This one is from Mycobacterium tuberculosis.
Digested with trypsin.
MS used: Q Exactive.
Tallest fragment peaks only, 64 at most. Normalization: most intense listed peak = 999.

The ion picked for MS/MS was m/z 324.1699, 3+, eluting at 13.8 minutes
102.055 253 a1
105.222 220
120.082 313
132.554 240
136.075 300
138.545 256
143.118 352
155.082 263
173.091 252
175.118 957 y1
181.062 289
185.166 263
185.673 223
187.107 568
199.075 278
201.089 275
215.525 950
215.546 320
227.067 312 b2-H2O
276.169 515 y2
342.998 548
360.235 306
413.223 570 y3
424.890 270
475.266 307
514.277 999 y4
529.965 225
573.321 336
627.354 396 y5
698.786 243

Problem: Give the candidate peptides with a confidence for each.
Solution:
1. EDVLTHTR 99%

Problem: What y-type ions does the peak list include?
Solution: y1, y2, y3, y4 and y5.

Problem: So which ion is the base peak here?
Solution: What appears at m/z 514.277 is y4, namely the last 4 residues (THTR), charge 1+.